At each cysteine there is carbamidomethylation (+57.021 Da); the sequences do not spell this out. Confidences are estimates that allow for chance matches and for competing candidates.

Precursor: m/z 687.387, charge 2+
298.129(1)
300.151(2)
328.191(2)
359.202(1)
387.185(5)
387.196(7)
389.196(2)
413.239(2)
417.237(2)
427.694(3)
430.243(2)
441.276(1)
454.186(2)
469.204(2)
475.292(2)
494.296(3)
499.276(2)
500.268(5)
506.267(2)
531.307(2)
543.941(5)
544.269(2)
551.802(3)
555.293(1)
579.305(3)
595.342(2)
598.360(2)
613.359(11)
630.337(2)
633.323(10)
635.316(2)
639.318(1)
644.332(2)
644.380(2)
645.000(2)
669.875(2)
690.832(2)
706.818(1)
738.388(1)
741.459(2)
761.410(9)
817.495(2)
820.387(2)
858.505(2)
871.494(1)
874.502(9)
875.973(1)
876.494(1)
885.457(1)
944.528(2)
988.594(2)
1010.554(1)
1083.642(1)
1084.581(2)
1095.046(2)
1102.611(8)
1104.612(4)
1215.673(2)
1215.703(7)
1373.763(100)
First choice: SAIDILKESAAGAK, probability 0.65; or SALDILKESAAGAK, probability 0.25
Leucine and isoleucine cannot be told apart here.
Observed mass: 1372.759 Da
Ion assignments (first sequence):
298.129(1) "?"
300.151(2) "?"
328.191(2) "?"
359.202(1) "?"
387.185(5) "b4"
387.196(7) "?"
389.196(2) "?"
413.239(2) "int(AIDI)"
417.237(2) "?"
427.694(3) "?"
430.243(2) "?"
441.276(1) "?"
454.186(2) "?"
469.204(2) "?"
475.292(2) "?"
494.296(3) "y10++"
499.276(2) "?"
500.268(5) "b5"
506.267(2) "b10-NH3++"
531.307(2) "?"
543.941(5) "?"
544.269(2) "?"
551.802(3) "y11++"
555.293(1) "?"
579.305(3) "?"
595.342(2) "b6-H2O"
598.360(2) "?"
613.359(11) "b6"
630.337(2) "?"
633.323(10) "y7"
635.316(2) "?"
639.318(1) "?"
644.332(2) "?"
644.380(2) "?"
645.000(2) "?"
669.875(2) "?"
690.832(2) "?"
706.818(1) "?"
738.388(1) "?"
741.459(2) "b7"
761.410(9) "y8"
817.495(2) "?"
820.387(2) "?"
858.505(2) "?"
871.494(1) "?"
874.502(9) "y9"
875.973(1) "?"
876.494(1) "?"
885.457(1) "?"
944.528(2) "?"
988.594(2) "?"
1010.554(1) "b10-H2O"
1083.642(1) "?"
1084.581(2) "y11-H2O"
1095.046(2) "?"
1102.611(8) "y11"
1104.612(4) "?"
1215.673(2) "?"
1215.703(7) "y12"
1373.763(100) "parent"

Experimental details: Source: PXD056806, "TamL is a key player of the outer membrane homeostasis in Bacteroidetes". The sample under study is from Flavobacterium johnsoniae. The sample: medium: CYE medium. Digest: trypsin. Instrument: timsTOF Pro.